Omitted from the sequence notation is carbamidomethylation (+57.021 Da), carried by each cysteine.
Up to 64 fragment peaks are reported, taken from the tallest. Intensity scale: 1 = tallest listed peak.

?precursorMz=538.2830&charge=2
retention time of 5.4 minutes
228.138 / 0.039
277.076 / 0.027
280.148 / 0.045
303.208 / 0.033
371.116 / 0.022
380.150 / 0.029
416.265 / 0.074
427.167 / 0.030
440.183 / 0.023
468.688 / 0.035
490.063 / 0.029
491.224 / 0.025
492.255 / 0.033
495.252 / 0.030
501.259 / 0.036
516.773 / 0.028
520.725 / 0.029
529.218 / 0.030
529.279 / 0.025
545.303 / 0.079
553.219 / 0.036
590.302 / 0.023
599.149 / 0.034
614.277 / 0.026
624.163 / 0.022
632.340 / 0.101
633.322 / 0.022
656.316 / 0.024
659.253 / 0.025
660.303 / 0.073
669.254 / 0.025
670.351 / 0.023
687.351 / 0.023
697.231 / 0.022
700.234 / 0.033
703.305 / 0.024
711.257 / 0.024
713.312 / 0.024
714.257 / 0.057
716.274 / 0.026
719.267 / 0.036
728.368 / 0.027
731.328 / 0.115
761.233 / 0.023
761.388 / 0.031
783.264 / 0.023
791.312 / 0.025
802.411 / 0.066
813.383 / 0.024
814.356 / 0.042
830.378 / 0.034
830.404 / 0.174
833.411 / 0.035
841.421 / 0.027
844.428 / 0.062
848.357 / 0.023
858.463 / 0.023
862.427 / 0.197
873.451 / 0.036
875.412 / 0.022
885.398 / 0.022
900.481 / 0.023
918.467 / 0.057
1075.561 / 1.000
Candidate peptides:
#1 GRTESEAVAR (0.99)
PTMs: none
Precursor error: +9.0 ppm
Matched intensity: 59%
Bond coverage: 7 of 9
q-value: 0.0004
Order not shown by the fragments: G1-R2, A9-R10
Fragment matches: 416.265 y4, 501.259 y9-NH3(2+), 529.279 precursor-H2O(2+), 545.303 y5, 632.340 y6, 660.303 b6, 713.312 b7-H2O, 731.328 b7, 761.388 y7, 802.411 a8, 813.383 b8-NH3, 830.404 b8, 844.428 y8-H2O, 862.427 y8, 1075.561 precursor

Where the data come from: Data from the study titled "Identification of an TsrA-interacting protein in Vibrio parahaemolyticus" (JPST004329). The proteins were cleaved with trypsin.